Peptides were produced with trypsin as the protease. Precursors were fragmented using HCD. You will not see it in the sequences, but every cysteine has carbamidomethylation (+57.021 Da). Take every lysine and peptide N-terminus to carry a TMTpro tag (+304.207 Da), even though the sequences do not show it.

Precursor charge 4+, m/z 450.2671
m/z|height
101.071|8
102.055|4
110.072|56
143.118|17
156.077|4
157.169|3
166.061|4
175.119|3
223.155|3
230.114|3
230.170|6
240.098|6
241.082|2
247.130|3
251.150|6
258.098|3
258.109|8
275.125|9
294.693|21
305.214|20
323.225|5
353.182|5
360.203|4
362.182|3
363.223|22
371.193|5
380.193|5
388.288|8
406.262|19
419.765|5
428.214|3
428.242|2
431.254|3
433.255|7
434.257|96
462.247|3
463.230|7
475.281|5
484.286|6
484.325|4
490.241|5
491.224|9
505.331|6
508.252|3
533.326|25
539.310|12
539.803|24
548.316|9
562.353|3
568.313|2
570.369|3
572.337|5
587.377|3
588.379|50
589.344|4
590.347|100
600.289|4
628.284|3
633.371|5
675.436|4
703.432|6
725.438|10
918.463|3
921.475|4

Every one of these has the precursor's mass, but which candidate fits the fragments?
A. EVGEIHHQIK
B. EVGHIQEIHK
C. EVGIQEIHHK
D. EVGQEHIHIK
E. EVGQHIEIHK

Answer: C, EVGIQEIHHK.

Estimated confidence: secure
Fragment matches: 101.071 = immonium Q | 102.055 = immonium E | 110.072 = immonium H | 223.155 = internal IH-CO | 230.114 = internal QE-CO | 240.098 = internal QE-H2O | 247.130 = internal HH-CO | 251.150 = internal IH | 258.109 = internal QE | 275.125 = internal HH | 294.693 = y2^2+ | 305.214 = intact tag | 353.182 = internal IQE-H2O | 362.182 = internal EIH-H2O | 363.223 = y3^2+ | 371.193 = internal IQE | 380.193 = internal EIH | 406.262 = a1 | 419.765 = y4^2+ | 428.214 = internal GIQE | 434.257 = b1 | 475.281 = y5-H2O^2+ | 484.286 = y5^2+ | 505.331 = a2 | 508.252 = internal QEIH | 533.326 = b2 | 539.310 = y6-H2O^2+ | 539.803 = y6-NH3^2+ | 548.316 = y6^2+ | 562.353 = a3 | 570.369 = y2-H2O | 572.337 = b3-H2O | 588.379 = y2 | 590.347 = b3 | 633.371 = y8^2+ | 675.436 = a4 | 703.432 = b4 | 725.438 = y3